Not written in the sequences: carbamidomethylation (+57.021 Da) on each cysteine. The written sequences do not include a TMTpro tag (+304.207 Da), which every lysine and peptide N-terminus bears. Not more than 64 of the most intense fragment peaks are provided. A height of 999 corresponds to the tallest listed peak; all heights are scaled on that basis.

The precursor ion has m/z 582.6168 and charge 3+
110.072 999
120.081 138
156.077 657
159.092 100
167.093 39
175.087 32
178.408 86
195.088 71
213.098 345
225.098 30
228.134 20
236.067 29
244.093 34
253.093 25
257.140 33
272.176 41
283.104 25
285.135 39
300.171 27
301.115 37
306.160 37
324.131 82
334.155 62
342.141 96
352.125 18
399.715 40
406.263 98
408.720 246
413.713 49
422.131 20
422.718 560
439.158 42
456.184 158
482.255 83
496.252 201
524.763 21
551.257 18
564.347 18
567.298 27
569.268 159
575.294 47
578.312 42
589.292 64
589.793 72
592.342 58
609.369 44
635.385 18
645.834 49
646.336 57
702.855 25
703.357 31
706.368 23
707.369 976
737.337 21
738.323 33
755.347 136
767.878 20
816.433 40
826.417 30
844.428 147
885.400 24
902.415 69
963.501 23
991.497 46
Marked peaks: 156.08 (y1 +H); 213.10 (y2 +G); 342.14 (y3 +E); 456.18 (y4 +N); 569.27 (y5 +L); 285.14 (y5++); 755.35 (y6 +W); 902.42 (y7 +F); 406.26 (b1 +T); 592.34 (b2 +W); 707.37 (b3 +D); 844.43 (b4 +H); 422.72 (b4++); 991.50 (b5 +F); 496.25 (b5++); 589.29 (b6++ +W); 645.83 (b7++ +L); 702.86 (b8++ +N); 195.09 (y2-H2O); 324.13 (y3-H2O); 439.16 (y4-NH3); 551.26 (y5-H2O); 737.34 (y6-H2O); 738.32 (y6-NH3); 826.42 (b4-H2O); 413.71 (b4-H2O++); 564.35 (a2); 816.43 (a4); 963.50 (a5); 225.10 (internal DH-CO); 228.13 (internal LN); 244.09 (internal NE); 253.09 (internal DH); 272.18 (internal WL-CO); 283.10 (internal NEG-H2O); 300.17 (internal WL); 301.12 (internal NEG); 306.16 (internal FW-CO); 334.16 (internal FW); 110.07 (Imm-H); 120.08 (Imm-F); 159.09 (Imm-W); 589.79 (b6++ 13C); 646.34 (b7++ 13C); 703.36 (b8++ 13C)
Hits:
* TWDHFWLNEGH	very strong
Molecular formula: C76[13C]7H109N19[15N]2O21
Calculated mass: 1744.8282 Da
Mass error: +0.2 ppm
Share of listed intensity explained: 87%
Protein match: Leukotriene A-4 hydrolase (LTA4H, P09960)
Neutral mass: 1744.829 Da
Residues the ladder does not order: none

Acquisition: The sample was taken from Homo sapiens. Sample details: strain: HCT116; material: cell lysate; extract: soluble fraction after 48-58 °C heat gradient; multiplexed treatments: water control, O-acetyl-ADP-ribose, ADP-ribose, nicotinamide, NAD, AMP (1 mM each). Digestion of the proteins employed trypsin. Fragmentation: HCD; instrument: Orbitrap Fusion Lumos.